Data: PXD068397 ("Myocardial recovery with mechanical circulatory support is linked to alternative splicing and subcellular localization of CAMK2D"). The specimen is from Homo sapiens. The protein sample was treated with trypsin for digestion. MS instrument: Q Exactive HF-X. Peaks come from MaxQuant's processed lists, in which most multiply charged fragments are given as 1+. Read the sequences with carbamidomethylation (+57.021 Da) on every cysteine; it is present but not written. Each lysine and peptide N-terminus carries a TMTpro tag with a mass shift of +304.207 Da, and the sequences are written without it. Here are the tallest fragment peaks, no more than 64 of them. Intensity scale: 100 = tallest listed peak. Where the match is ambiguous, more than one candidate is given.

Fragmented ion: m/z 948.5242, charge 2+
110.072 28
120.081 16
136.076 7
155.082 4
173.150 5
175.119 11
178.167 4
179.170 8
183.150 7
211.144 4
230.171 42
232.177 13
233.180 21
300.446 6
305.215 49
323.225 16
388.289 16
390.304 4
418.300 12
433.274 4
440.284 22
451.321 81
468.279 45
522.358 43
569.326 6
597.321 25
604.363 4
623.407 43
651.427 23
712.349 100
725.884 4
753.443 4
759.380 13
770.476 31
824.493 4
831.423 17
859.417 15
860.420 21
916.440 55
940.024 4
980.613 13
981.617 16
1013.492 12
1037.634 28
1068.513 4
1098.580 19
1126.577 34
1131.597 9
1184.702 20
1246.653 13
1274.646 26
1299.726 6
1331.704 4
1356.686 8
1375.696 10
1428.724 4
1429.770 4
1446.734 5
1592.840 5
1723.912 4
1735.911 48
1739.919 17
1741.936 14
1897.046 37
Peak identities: 451.321: y1 +K, 522.358: y2 +A, 623.407: y3 +T, 770.476: y4 +F, 980.613: y6 +PL, 1037.634: y7 +G, 1184.702: y8 +F, 1299.726: y9 +D, 468.279: b1 +Y, 597.321: b2 +E, 712.349: b3 +D, 859.417: b4 +F, 916.440: b5 +G, 1013.492: b6 +P, 1126.577: b7 +L, 753.443: y4-NH3, 433.274: y5-H2O²⁺, 1356.686: b9-H2O, 440.284: a1, 569.326: a2, 831.423: a4, 1098.580: a7, 155.082: int(GP), 183.150: int(PL-CO), 211.144: int(PL), 120.081: F immonium, 136.076: Y immonium, 305.215: whole tag, 981.617: y6+i
Candidate sequences:
  YEDFGPLFTAK (very high)
PTMs: only the fixed ones; Explained intensity: 61%; Bond coverage: 10 of 10; From protein: Plasma alpha-L-fucosidase (FUCA2, Q9BTY2); Protein positions: 100-110; Measured neutral mass: 1895.034 Da